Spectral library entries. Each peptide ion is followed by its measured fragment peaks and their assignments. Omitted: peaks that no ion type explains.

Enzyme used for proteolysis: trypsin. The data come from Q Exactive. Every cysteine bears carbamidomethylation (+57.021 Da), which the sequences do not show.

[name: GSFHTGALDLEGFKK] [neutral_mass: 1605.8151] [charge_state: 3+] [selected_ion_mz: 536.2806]
| Mass | rel. int. [%] | Ion |
| --- | --- | --- |
| 101.107 | 1 | Imm-K |
| 102.055 | 8 | Imm-E |
| 110.072 | 35 | Imm-H |
| 117.066 | 1 | a2 |
| 120.081 | 36 | Imm-F |
| 129.103 | 100 | y1-H2O |
| 130.087 | 9 | y1-NH3 |
| 141.066 | 1 | TG-H2O internal |
| 147.113 | 12 | y1 |
| 157.134 | 1 | AL-CO internal |
| 159.076 | 5 | TG internal |
| 185.130 | 1 | AL internal |
| 187.072 | 1 | EG internal |
| 201.123 | 22 | LD-CO internal |
| 215.139 | 5 | LE-CO internal |
| 229.118 | 9 | LD internal |
| 239.114 | 5 | HT internal |
| 243.134 | 2 | LE internal |
| 257.140 | 4 | FH-CO internal |
| 257.197 | 4 | y2-H2O |
| 274.118 | 1 | b3-H2O |
| 275.207 | 15 | y2 |
| 276.172 | 9 | FK internal |
| 285.135 | 8 | FH internal |
| 295.667 | 4 | y5-H2O++ |
| 296.136 | 1 | HTG internal |
| 300.155 | 3 | ALD internal |
| 333.194 | 2 | GFK internal |
| 367.172 | 2 | HTGA internal |
| 401.193 | 7 | a4 |
| 415.185 | 2 | DLEG internal |
| 422.277 | 2 | y3 |
| 429.187 | 6 | b4 |
| 479.298 | 25 | y4 |
| 530.237 | 9 | b5 |
| 569.246 | 2 | b6-H2O |
| 587.258 | 3 | b6 |
| 590.328 | 9 | y5-H2O |
| 608.342 | 20 | y5 |
| 630.297 | 9 | a7 |
| 640.283 | 15 | b7-H2O |
| 658.294 | 33 | b7 |
| 721.420 | 9 | y6 |
| 771.375 | 3 | b8 |
| 836.454 | 14 | y7 |
| 868.395 | 3 | b9-H2O |
| 886.406 | 25 | b9 |
ID confidence: very strong

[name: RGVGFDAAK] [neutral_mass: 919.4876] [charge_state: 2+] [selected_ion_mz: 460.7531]
| Mass | rel. int. [%] | Ion |
| --- | --- | --- |
| 120.081 | 8 | Imm-F |
| 129.102 | 46 | y1-H2O |
| 130.087 | 47 | y1-NH3 |
| 147.113 | 34 | y1 |
| 218.150 | 7 | y2 |
| 289.188 | 8 | y3 |
| 517.292 | 5 | b5 |
| 615.291 | 14 | b6-NH3 |
| 632.314 | 100 | b6 |
| 703.350 | 7 | b7 |
| 746.387 | 20 | y8-H2O |
ID confidence: very strong

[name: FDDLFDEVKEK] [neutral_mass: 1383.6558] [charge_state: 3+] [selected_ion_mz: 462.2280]
| Mass | rel. int. [%] | Ion |
| --- | --- | --- |
| 102.056 | 1 | Imm-E |
| 120.081 | 100 | Imm-F |
| 129.103 | 22 | y1-H2O |
| 130.087 | 5 | y1-NH3 |
| 147.114 | 7 | y1 |
| 201.124 | 14 | DL-CO internal |
| 203.067 | 3 | DD-CO internal |
| 228.171 | 1 | VK internal |
| 229.119 | 2 | DL internal |
| 231.063 | 5 | DD internal |
| 233.166 | 4 | LF-CO internal |
| 235.109 | 5 | a2 |
| 245.077 | 4 | DE internal |
| 258.145 | 4 | y2-H2O |
| 261.161 | 1 | LF internal |
| 263.104 | 5 | b2 |
| 276.157 | 2 | y2 |
| 344.147 | 2 | DDL internal |
| 378.131 | 5 | b3 |
| 386.240 | 1 | y3-H2O |
| 392.147 | 4 | FDE internal |
| 404.252 | 5 | y3 |
| 491.216 | 1 | b4 |
| 503.324 | 2 | y4 |
| 632.362 | 4 | y5 |
| 747.391 | 5 | y6 |
| 894.457 | 5 | y7 |
ID confidence: very strong

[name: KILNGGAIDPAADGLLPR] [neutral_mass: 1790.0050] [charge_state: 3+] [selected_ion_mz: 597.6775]
| Mass | rel. int. [%] | Ion |
| --- | --- | --- |
| 112.087 | 3 | Imm-R-NH3 |
| 141.103 | 29 | PA-CO internal |
| 157.133 | 4 | AI-CO internal |
| 169.097 | 21 | PA internal |
| 169.134 | 19 | b3-H2O++ |
| 171.113 | 4 | GL internal |
| 175.119 | 19 | y1 |
| 185.092 | 17 | DP-CO internal |
| 185.129 | 4 | AI internal |
| 187.071 | 3 | AD internal |
| 201.124 | 4 | ID-CO internal |
| 213.087 | 6 | DP internal |
| 229.094 | 5 | NGG internal |
| 229.119 | 9 | ID internal |
| 240.134 | 9 | PAA internal |
| 242.185 | 2 | b2 |
| 244.093 | 5 | ADG internal |
| 255.146 | 40 | y2-NH3 |
| 272.173 | 28 | y2 |
| 284.124 | 6 | DPA internal |
| 286.140 | 5 | DGL internal |
| 300.130 | 12 | NGGA internal |
| 337.258 | 3 | b3-H2O |
| 355.161 | 7 | DPAA internal |
| 355.271 | 7 | b3 |
| 357.178 | 6 | GAID internal |
| 368.232 | 4 | y3-NH3 |
| 385.257 | 19 | y3 |
| 452.289 | 2 | b4-NH3 |
| 455.260 | 3 | y9++ |
| 490.281 | 2 | b10++ |
| 498.340 | 4 | y4 |
| 525.271 | 2 | PAADGL internal |
| 555.362 | 100 | y5 |
| 583.357 | 4 | b6 |
| 626.397 | 9 | a7 |
| 637.364 | 8 | b7-NH3 |
| 654.395 | 37 | b7 |
| 670.389 | 47 | y6 |
| 723.417 | 2 | y7-H2O |
| 739.483 | 2 | a8 |
| 741.425 | 65 | y7 |
| 750.453 | 2 | b8-NH3 |
| 767.480 | 12 | b8 |
| 812.463 | 30 | y8 |
| 865.473 | 3 | b9-NH3 |
| 882.507 | 74 | b9 |
| 909.519 | 36 | y9 |
ID confidence: very strong

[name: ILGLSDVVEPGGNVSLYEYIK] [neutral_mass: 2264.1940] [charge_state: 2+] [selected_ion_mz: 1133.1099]
| Mass | rel. int. [%] | Ion |
| --- | --- | --- |
| 102.056 | 3 | Imm-E |
| 129.103 | 4 | y1-H2O |
| 130.086 | 6 | y1-NH3 |
| 136.076 | 20 | Imm-Y |
| 143.118 | 22 | LG-CO internal |
| 147.113 | 15 | y1 |
| 171.113 | 14 | LG internal |
| 199.181 | 39 | a2 |
| 212.104 | 4 | PGG internal |
| 215.103 | 5 | DV internal |
| 227.176 | 35 | b2 |
| 229.093 | 5 | GGN internal |
| 258.145 | 8 | GLS internal |
| 260.196 | 6 | y2 |
| 284.198 | 74 | b3 |
| 293.114 | 17 | YE internal |
| 302.135 | 23 | SDV internal |
| 316.151 | 5 | LSD internal |
| 326.147 | 24 | PGGN internal |
| 369.286 | 10 | a4 |
| 371.227 | 4 | LGLS internal |
| 373.172 | 20 | GLSD internal |
| 397.279 | 6 | b4 |
| 401.204 | 7 | SDVV internal |
| 415.218 | 5 | LSDV internal |
| 423.260 | 6 | y3 |
| 425.214 | 33 | PGGNV internal |
| 456.178 | 6 | YEY internal |
| 512.248 | 8 | PGGNVS internal |
| 552.308 | 5 | y4 |
| 581.325 | 5 | b6-H2O |
| 599.336 | 5 | b6 |
| 680.396 | 4 | b7-H2O |
| 698.404 | 5 | b7 |
| 715.364 | 21 | y5 |
| 915.478 | 35 | y7 |
| 1185.595 | 6 | y10 |
| 1339.694 | 100 | y12 |
| 1468.735 | 8 | y13 |
| 1567.804 | 8 | y14 |
ID confidence: very strong